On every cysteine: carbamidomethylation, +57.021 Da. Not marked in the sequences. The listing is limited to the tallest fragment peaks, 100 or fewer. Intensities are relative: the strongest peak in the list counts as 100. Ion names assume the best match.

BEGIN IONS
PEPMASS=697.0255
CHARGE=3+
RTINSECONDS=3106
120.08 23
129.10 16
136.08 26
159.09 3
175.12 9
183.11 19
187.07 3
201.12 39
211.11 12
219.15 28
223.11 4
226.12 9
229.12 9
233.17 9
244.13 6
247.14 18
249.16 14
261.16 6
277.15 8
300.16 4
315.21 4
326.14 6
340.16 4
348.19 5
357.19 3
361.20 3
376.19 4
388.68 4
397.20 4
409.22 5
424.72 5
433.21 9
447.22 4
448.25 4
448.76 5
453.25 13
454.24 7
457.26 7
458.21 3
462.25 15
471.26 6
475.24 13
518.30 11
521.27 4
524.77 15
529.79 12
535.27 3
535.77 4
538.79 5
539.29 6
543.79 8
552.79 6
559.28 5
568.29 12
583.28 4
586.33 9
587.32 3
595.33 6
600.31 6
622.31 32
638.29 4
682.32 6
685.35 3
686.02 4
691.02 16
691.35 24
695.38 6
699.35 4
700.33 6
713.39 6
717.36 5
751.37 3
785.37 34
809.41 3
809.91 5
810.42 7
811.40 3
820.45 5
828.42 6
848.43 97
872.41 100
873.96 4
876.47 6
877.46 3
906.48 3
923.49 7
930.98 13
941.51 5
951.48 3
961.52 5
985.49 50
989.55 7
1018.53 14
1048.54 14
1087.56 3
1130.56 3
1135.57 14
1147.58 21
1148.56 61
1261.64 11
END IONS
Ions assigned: 120.08 imm. F | 136.08 imm. Y | 159.09 imm. W | 175.12 y1+ | 201.12 a2+ | 211.11 b2-H2O+ | 229.12 b2+ | 244.13 int DK | 249.16 int LY-CO | 277.15 int LY | 326.14 b3-H2O+ | 357.19 int KNN | 361.20 y2+ | 458.21 y3-NH3+ | 462.25 b8-H2O++ | 471.26 b8++ | 475.24 y3+ | 543.79 b9-H2O++ | 552.79 b9++ | 622.31 y4+ | 682.32 b6-H2O+ | 691.02 precursor-H2O+++ | 691.35 precursor-NH3+++ | 700.33 b6+ | 785.37 y5+ | 809.41 y12++ | 809.91 y12++ iso1 | 810.42 b7-H2O+ | 811.40 b7-NH3+ | 828.42 b7+ | 872.41 y6+ | 923.49 b8-H2O+ | 930.98 y14++ | 941.51 b8+ | 985.49 y7+ | 1148.56 y8+ | 1261.64 y9+
Top candidate: EVDKNNKLYLSYFNWR
Estimated confidence: very high
Other candidates: nothing close
PTMs: none
Formula: C97H141N25O27
Calculated monoisotopic mass: 2088.0429 Da
Mass error: +5.6 ppm
Intensity explained: 53%
Bonds covered: 12 of 15
Protein match: 4-galactosyl-N-acetylglucosaminide 3-alpha-L-fucosyltransferase 9 (FUT9, Q9Y231)
Protein positions: 304-319

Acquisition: The biological material was derived from Homo sapiens. enzyme=trypsin. These are HCD spectra.